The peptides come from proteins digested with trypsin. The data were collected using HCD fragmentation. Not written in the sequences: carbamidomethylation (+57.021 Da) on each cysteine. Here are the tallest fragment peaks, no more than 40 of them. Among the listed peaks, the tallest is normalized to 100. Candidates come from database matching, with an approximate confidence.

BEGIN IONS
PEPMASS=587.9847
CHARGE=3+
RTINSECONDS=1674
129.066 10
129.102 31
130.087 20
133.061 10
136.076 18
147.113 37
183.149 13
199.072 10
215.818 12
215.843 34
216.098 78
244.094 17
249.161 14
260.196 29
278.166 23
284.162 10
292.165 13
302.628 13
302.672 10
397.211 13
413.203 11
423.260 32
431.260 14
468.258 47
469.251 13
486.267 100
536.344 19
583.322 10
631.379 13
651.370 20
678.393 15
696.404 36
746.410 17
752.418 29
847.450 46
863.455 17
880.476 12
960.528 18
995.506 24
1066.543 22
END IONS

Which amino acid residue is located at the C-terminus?
K, lysine.

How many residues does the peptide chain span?
Residue count: 16.

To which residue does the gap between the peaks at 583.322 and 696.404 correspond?
The gap comes to 113.082. The residue that fits is leucine or isoleucine (L/I), residue mass 113.084.

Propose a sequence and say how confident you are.
  KQAGTPLADQTDIYLK (99%)

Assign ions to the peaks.
b5 = 486.267 | int. DQ-CO = 216.098 | b5-H2O = 468.258 | y1 = 147.113 | b7 = 696.404 | y3 = 423.260 | y1-H2O = 129.102 | y2 = 260.196 | y6 = 752.418 | y8 = 995.506 | y9 = 1066.543 | y5 = 651.370 | y1-NH3 = 130.087 | y4 = 536.344 | immonium Y = 136.076 | y7-NH3 = 863.455 | int. DQ = 244.094 | b7-H2O = 678.393 | b6++ = 292.165 | int. PLAD = 397.211 | y7 = 880.476 | int. AG = 129.066 | b6 = 583.322

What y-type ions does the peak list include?
y1, y2, y3, y4, y5, y6, y7, y8 and y9.

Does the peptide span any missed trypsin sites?
1; cleavage was missed after K1.

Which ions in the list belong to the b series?
b5, b6 and b7.